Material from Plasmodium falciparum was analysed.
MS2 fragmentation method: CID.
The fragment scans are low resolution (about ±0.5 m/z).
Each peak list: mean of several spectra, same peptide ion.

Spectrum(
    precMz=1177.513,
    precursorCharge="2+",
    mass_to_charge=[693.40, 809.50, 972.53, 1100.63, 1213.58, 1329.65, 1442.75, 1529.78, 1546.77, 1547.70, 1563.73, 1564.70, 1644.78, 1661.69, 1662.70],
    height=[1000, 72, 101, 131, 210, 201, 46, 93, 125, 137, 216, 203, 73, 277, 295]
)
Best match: TS[Phospho]SKNNNSIDLEYDPYTGQK, probability 15%; alternatively TSS[Phospho]KNNNSIDLEYDPYTGQK, probability 15%; alternatively TSSKNNNS[Phospho]IDLEYDPYTGQK, probability 15%; alternatively T[Phospho]SSKNNNSIDLEYDPYTGQK, probability 10%
Same sequence; the site is what is uncertain.
Fragment annotation, taking the likeliest candidate: [(693.40, "y_6"), (1100.63, "y_9"), (1213.58, "y_10"), (1546.77, "b_13"), (1661.69, "b_14"), (809.50, "b_7-NH3"), (1529.78, "b_13-NH3"), (1563.73, "b_14-H3PO4"), (1644.78, "b_14-NH3"), (1547.70, "b_13 isotope"), (1564.70, "b_14-H3PO4 isotope"), (1662.70, "b_14 isotope")]